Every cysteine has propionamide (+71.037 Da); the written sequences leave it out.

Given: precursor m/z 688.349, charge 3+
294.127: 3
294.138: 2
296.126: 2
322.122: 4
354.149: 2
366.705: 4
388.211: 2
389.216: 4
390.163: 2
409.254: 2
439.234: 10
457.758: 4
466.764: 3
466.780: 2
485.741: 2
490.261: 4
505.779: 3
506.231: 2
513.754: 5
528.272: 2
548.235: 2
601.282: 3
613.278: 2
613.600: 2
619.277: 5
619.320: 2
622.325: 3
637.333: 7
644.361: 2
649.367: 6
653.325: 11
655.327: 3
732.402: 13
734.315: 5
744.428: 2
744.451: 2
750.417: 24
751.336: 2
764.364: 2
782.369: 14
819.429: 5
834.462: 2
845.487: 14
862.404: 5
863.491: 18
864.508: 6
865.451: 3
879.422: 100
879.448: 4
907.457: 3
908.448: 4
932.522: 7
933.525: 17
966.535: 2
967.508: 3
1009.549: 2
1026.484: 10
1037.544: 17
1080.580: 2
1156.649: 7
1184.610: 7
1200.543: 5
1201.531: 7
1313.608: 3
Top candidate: ITHSPLTICFPEYTGANK
Probability correct: 99%
Competing matches: none
Calculated monoisotopic mass: 2062.0194 Da | Backbone bonds with an ion: 11 of 17 | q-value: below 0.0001 | Protein: Guanine nucleotide-binding protein G(i) subunit alpha-2 (GNAI2, P04899) | Position in protein: 279-296 | Observed mass: 2062.025 Da | Residues the ladder does not order: I1-S4, G15-K18
Fragment matches: y4 at 389.22; y5 at 490.26; y6 at 653.33; y7 at 782.37; y8 at 879.42; y9 at 1026.48; y9++ at 513.75; y10 at 1200.54; y11 at 1313.61; y13++ at 764.36; b4 at 439.23; b6 at 649.37; b7 at 750.42; b8 at 863.49; b9 at 1037.54; b10 at 1184.61; y8-NH3 at 862.40; b7-H2O at 732.40; b7-H2O++ at 366.71; b8-H2O at 845.49; a9 at 1009.55; internal CF-CO at 294.13; internal CF at 322.12; internal PEY at 390.16; internal PEYTG at 548.24; internal PEYTGA at 619.28

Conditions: organism=Homo sapiens. Sample conditions: material: cerebral cortex; clinical group: chronic traumatic encephalopathy; extract: sarkosyl-insoluble fraction. For digestion, trypsin was used. Source instrument: timsTOF Pro.